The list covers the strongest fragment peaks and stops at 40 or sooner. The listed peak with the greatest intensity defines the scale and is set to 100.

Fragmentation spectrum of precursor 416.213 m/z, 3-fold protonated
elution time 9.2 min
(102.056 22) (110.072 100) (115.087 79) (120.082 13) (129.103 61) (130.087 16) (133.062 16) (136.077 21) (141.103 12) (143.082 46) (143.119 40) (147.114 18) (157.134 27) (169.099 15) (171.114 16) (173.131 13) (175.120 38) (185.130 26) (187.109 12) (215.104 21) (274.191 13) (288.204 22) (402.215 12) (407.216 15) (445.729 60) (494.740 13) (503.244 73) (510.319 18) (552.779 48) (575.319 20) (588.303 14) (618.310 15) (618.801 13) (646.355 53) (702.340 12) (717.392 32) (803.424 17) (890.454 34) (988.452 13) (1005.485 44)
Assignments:
ion	m/z
E immonium	102.056
a2+	115.087
y1-H2O+	129.103
y1-NH3+	130.087
b2+	143.082
int(AV-CO)	143.119
y1+	147.114
int(AV)	171.114
int(VD-CO)	187.109
int(VD)	215.104
y6++	402.215
y7++	445.729
y8++	503.244
y9++	552.779
y10++	588.303
y6+	803.424
y7+	890.454
y8-NH3+	988.452
y8+	1005.485
Proposed sequence: AAVDSGWREQK
Match confidence: 0.99
Monoisotopic mass: 1245.6102 Da
Cleavages seen: 6 of 10
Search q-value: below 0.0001
Measured neutral mass: 1245.617 Da
Order not shown by the fragments: G6-Q10

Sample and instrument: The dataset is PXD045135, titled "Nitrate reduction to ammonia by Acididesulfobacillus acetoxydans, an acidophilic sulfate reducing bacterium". The sample was obtained from Acididesulfobacillus acetoxydans. Sample conditions: strain: DSM 29876; material: cells; medium: anoxic basal medium with glycerol and yeast extract; time: mid-exponential phase; treatment: nitrate as electron acceptor (20 mM nitrate). Digestion protease: trypsin. Acquisition: HCD on Orbitrap Exploris 480.